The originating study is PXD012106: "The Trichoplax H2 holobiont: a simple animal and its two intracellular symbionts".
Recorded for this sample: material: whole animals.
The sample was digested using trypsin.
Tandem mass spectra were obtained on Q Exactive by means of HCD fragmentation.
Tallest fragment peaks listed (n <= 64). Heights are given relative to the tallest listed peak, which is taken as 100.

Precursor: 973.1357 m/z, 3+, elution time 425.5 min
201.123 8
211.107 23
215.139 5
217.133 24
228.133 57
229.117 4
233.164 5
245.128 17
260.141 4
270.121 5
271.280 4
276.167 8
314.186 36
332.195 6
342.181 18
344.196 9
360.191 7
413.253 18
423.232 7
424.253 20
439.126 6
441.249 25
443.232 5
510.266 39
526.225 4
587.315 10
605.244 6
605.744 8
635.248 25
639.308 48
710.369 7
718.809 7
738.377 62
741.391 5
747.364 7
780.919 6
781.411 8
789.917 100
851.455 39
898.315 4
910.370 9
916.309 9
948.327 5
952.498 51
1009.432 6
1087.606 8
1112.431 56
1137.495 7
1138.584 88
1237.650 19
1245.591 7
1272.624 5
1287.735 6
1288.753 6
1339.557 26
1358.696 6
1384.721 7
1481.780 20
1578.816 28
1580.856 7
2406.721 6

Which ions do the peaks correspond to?
- y2, 276.167
- y3, 423.232
- y4, 510.266
- y5, 639.308
- y6, 738.377
- y7, 851.455
- y8, 952.498
- y9, 1138.584
- y10, 1237.650
- y11, 1384.721
- y12, 1481.780
- y12++, 741.391
- y13, 1578.816
- y13++, 789.917
- b2, 228.133
- b4, 424.253
- b5, 587.315
- b8, 1009.432
- b9, 1137.495
- b11, 1339.557
- y13-H2O++, 780.919
- y13-NH3++, 781.411
- b2-NH3, 211.107
- int VE-CO, 201.123
- int TL, 215.139
- int PF-CO, 217.133
- int VE, 229.117
- int PF, 245.128
- int PPF, 342.181
- int PFV, 344.196
- int PVY, 360.191
- int YC(+57.02)D, 439.126
- int PPFV, 441.249
- int PVYC(+57.02)D, 635.248

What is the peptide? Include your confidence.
{"VQPVYC(+57.02)DFQSDPPFVWTLVESFTR": 0.99}

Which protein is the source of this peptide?
Uncharacterized protein (TRIADDRAFT_59873, B3S6N9, Trichoplax adhaerens), residues 65 to 88.

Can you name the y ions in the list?
y2, y3, y4, y5, y6, y7, y8, y9, y10, y11, y12 and y13.

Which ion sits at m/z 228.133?
m/z 228.133 is b2: the first 2 residues (VQ), charge 1+.